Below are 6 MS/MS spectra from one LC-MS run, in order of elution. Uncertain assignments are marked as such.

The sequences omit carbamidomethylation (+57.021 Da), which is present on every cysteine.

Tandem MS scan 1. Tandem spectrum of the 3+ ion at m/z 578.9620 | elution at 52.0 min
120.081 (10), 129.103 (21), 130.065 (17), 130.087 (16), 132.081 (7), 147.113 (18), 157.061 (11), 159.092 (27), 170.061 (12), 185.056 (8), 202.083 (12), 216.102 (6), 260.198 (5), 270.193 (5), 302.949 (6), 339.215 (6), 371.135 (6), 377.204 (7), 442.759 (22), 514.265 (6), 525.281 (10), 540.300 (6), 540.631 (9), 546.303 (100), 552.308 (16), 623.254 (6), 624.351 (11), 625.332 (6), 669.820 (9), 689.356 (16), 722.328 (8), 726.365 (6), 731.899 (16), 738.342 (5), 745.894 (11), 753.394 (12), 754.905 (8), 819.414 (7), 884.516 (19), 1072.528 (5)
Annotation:
y(1): 147.113
y(2): 260.198
y(7): 884.516
y(7)(2+): 442.759
b(2): 270.193
b(5): 623.254
b(6): 722.328
b(12)(2+): 738.342
y(1)-18: 129.103
y(1)-17: 130.087
b(3)-98: 339.215
b(5)-98: 525.281
b(6)-98: 624.351
b(7)-98: 753.394
b(7)-98(2+): 377.204
b(11)-98(2+): 625.332
b(12)-98(2+): 689.356
b(13)-98(2+): 745.894
parent-98(3+): 546.303
imm W: 159.092
Leading candidate: RLS[Phospho]EGVEPWRGQLK (0.98)
Backbone bonds with an ion: 6 of 13
Protein match: Histone acetyltransferase KAT6A (KAT6A, Q92794)

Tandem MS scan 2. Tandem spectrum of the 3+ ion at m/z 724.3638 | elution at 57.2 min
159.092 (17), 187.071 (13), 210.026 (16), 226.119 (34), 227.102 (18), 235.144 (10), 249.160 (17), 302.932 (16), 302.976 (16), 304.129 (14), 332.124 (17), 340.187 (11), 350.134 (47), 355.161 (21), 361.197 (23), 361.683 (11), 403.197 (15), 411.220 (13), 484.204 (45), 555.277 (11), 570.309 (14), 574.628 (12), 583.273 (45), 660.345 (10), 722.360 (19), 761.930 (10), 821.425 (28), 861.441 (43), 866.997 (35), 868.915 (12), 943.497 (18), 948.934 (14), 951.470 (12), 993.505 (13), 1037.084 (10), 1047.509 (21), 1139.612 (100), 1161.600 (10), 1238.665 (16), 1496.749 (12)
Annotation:
y(7): 943.497
y(9): 1139.612
y(9)(2+): 570.309
y(14)(2+): 861.441
b(2): 187.071
b(3): 350.134
b(3)-18: 332.124
internal PQE: 355.161
internal PQEE: 484.204
internal PQEEV: 583.273
Leading candidate: EGYVPQEEVPVYENKYVK picked at isotope +1 (0.90)
Backbone bonds with an ion: 5 of 17
Protein match: Partner of Y14 and mago (PYM1, Q9BRP8)

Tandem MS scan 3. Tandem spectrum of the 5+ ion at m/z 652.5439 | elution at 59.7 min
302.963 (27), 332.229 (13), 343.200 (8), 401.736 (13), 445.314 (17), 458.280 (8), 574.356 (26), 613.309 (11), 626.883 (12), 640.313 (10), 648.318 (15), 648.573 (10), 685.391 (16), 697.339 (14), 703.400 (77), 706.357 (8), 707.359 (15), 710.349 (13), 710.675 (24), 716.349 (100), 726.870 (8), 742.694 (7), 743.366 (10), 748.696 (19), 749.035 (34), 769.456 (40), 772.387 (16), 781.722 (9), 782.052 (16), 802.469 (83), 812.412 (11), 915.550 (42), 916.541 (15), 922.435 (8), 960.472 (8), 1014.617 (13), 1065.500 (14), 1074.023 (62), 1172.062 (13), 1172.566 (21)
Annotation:
y(3): 332.229
y(4): 445.314
y(5): 574.356
y(6): 703.400
y(7): 802.469
y(7)(2+): 401.736
y(8): 915.550
y(8)(2+): 458.280
y(9): 1014.617
b(7): 812.412
b(11)(2+): 613.309
b(13)(2+): 726.870
b(19)(3+): 697.339
b(20)(2+): 1074.023
b(20)(3+): 716.349
b(21)(3+): 748.696
b(22)(3+): 781.722
y(6)-18: 685.391
y(6)-18(2+): 343.200
b(6)-17: 648.318
b(20)-17(2+): 1065.500
b(21)(3+)+i: 749.035
b(22)(3+)+i: 782.052
Leading candidate: LDHNGKFLNADVQGIHSENGPVLVEELGKK picked at isotope +1 (0.80); alternatively LDHNGKFLNADVQGIHSEN[Deamidated]GPVLVEELGKK (0.05)
Either deamidation, or the instrument picked a heavier isotope.
Protein match: OTU domain-containing protein 4 (OTUD4, Q01804)

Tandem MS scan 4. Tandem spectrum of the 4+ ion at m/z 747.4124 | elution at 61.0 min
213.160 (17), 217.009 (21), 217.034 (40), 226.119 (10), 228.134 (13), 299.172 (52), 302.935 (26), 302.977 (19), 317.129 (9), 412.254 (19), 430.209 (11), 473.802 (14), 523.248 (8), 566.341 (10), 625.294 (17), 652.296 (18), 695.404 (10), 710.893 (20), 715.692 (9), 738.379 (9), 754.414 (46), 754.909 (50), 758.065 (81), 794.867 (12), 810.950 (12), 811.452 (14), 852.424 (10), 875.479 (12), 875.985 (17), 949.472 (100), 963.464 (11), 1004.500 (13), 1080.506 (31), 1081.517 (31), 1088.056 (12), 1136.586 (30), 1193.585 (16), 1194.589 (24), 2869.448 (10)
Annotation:
y(8)(2+): 473.802
y(10)(2+): 566.341
y(13)(2+): 710.893
y(14)(2+): 754.414
y(15)(2+): 810.950
y(16)(2+): 875.479
y(21)(2+): 1088.056
y(22)(2+): 1136.586
y(22)(3+): 758.065
b(2): 213.160
b(7)-18: 695.404
internal PAG: 226.119
internal MAN: 317.129
internal PPAGAE: 523.248
y(14)(2+)+i: 754.909
y(15)(2+)+i: 811.452
y(16)(2+)+i: 875.985
Leading candidate: VLLNSSVPPAGAEELSSAMANPPPKRPVR picked at isotope +2 (0.90)
Backbone bonds with an ion: 9 of 28
Protein match: DBF4-type zinc finger-containing protein 2 (ZDBF2, Q9HCK1)

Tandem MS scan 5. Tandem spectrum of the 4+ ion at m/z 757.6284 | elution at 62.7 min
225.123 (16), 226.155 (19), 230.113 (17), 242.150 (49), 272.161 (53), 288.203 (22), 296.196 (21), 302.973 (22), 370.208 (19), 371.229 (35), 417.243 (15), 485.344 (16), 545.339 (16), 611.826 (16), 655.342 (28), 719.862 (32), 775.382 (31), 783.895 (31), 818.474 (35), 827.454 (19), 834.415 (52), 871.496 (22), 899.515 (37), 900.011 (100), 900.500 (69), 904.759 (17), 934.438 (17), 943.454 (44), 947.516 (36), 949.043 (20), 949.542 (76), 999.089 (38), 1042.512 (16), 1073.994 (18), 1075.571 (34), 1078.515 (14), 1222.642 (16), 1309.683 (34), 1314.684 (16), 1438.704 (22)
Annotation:
y(2): 288.203
y(3): 417.243
y(4): 545.339
y(7): 818.474
y(8): 947.516
y(9): 1075.571
y(10): 1222.642
y(10)(2+): 611.826
y(11): 1309.683
y(11)(2+): 655.342
y(12): 1438.704
y(12)(2+): 719.862
y(13)(2+): 783.895
y(14)(2+): 834.415
y(16)(2+): 943.454
b(2): 242.150
b(3): 370.208
b(7): 827.454
y(13)-17(2+): 775.382
y(16)-18(2+): 934.438
b(2)-17: 225.123
internal TQ: 230.113
internal KEL: 371.229
Leading candidate: IQQLKSEWQSMTQESFQESSVKELR picked at isotope +1 (0.99)
Backbone bonds with an ion: 15 of 24
Protein match: SUN domain-containing protein 2 (SUN2, Q9UH99)

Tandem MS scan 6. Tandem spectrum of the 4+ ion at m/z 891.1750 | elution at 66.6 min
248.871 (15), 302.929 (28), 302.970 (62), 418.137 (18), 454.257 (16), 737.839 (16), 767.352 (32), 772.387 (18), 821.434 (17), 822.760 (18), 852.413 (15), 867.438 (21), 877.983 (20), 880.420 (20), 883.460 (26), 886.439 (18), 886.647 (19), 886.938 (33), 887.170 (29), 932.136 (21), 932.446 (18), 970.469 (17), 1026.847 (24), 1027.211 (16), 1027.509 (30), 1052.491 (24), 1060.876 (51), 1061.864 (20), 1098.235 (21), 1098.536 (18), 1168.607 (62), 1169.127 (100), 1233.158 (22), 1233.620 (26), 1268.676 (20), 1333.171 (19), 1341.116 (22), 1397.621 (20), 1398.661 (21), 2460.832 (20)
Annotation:
y(7): 852.413
y(9): 1052.491
y(22)(2+): 1341.116
b(6): 767.352
b(7): 880.420
b(11): 1397.621
parent-17(4+): 886.647
Leading candidate: HVCQEIISEWDEQERIAQEKAEQESGLYR picked at isotope +1 (0.60)

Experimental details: Species: Homo sapiens. Peptides were generated by digestion with trypsin. Tandem mass spectra were obtained on Q Exactive HF by means of HCD fragmentation.